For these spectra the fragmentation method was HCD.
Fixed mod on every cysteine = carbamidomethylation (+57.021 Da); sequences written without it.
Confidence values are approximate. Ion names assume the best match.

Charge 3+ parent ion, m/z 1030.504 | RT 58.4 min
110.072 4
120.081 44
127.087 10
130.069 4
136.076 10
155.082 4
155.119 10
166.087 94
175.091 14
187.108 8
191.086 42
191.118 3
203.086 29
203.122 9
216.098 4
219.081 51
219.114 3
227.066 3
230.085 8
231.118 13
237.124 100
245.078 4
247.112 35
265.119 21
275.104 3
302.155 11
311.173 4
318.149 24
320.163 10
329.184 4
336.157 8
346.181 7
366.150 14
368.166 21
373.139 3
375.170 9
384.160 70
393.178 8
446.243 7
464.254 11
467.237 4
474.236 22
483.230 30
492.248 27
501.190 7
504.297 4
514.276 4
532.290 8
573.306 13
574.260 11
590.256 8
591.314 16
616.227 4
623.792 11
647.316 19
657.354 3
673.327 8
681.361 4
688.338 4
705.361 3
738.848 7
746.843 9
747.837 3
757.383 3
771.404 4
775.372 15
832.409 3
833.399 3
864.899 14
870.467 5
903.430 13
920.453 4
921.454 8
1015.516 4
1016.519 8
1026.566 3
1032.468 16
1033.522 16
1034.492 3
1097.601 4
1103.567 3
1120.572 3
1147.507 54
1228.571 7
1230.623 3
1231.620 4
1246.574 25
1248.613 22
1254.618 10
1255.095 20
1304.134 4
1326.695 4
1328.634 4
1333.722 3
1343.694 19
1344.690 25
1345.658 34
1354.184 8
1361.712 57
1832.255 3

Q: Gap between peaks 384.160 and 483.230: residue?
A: That is a gap of 99.070, so it matches valine (V) (residue mass 99.068).

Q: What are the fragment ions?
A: 166.087 = y1, 237.124 = y2, 384.160 = y3, 483.230 = y4, 864.899 = y16^2+, 921.454 = y17^2+, 265.119 = b2, 336.157 = b3, 393.178 = b4, 492.248 = b5, 591.314 = b6, 705.361 = b7, 920.453 = b9, 1033.522 = b10, 1120.572 = b11, 1248.613 = b12, 1361.712 = b13, 1254.618 = b24^2+, 1304.134 = b25^2+, 219.114 = y2-H2O, 320.163 = y3-CH4SO, 366.150 = y3-H2O, 247.112 = b2-H2O, 318.149 = b3-H2O, 375.170 = b4-H2O, 474.236 = b5-H2O, 573.306 = b6-H2O, 688.338 = b7-NH3, 775.372 = b8-NH3, 903.430 = b9-NH3, 1015.516 = b10-H2O, 1016.519 = b10-NH3, 1230.623 = b12-H2O, 1343.694 = b13-H2O, 1344.690 = b13-NH3, 464.254 = a5, 1333.722 = a13, 191.086 = internal-M[Oxidation]A-CO, 216.098 = internal-SQ, 219.081 = internal-M[Oxidation]A, 227.066 = internal-ED-H2O, 245.078 = internal-ED, 311.173 = internal-SQL-H2O, 329.184 = internal-SQL, 346.181 = internal-VVM[Oxidation], 373.139 = internal-GAED, 532.290 = internal-PPHSI, 647.316 = internal-PPHSID, 110.072 = immonium H, 120.081 = immonium F, 136.076 = immonium Y, 1231.620 = b12-H2O iso1

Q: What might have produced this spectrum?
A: TYAGVVNSQLSQLPPHSIDQGAEDVVM[Oxidation]AF [0.99]

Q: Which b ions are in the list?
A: b2, b3, b4, b5, b6, b7, b9, b10, b11, b12, b13, b24 and b25.

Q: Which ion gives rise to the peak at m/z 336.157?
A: The peak at m/z 336.157 comes from b3, that is, the first 3 residues (TYA), charge 1+.

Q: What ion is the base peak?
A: Ion: y2. m/z: 237.124. Corresponds to the last 2 residues (AF), charge 1+.